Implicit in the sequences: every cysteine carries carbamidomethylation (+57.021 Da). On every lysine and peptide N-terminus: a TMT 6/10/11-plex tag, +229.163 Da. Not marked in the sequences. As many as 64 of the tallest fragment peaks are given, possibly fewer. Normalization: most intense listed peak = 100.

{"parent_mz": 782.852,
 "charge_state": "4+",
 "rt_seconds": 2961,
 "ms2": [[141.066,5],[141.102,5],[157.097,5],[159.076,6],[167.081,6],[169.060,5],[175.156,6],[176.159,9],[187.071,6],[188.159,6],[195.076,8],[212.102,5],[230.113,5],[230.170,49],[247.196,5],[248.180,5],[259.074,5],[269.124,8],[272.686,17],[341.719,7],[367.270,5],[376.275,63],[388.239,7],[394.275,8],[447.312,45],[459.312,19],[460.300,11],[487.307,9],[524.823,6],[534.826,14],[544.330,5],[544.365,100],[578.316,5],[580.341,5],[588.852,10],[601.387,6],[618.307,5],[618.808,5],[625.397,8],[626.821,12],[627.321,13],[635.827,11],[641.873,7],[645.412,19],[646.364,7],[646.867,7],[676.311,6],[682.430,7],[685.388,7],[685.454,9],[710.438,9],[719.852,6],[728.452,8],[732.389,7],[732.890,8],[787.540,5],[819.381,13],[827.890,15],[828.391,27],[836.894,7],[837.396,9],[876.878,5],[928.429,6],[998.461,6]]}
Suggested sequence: RRAS(ph)WASEN(deam)GETDAEGT(ph)QM(ox)TPAK (85%)
Organism: Homo sapiens
Observed mass: 3127.379 Da
Residues whose order the peaks leave open: R1-M19
Ion assignments:
int. AS-H2O 141.07
int. AS 159.08
int. GE-H2O 169.06
int. GE 187.07
whole tag 230.17
y3++ 272.69
b4-H3PO4++ 341.72
y1 376.28
y2 447.31
y3 544.37
b8-H3PO4++ 578.32
b9-H3PO4++ 635.83
y4 645.41
b4-H3PO4 682.43
y5-CH4SO 728.45
b13-H3PO4++ 836.89
b13-H3PO4++ M+1 837.40
b13-H2O++ 876.88

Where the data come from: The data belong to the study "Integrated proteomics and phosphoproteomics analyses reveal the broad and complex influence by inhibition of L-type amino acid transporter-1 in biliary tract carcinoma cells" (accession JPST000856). This sample is of Homo sapiens origin. The sample: strain: KKU-100; material: biliary tract cancer cells; extract: IMAC phosphopeptide enrichment. The proteins were cleaved with trypsin. Spectrometer: Q Exactive.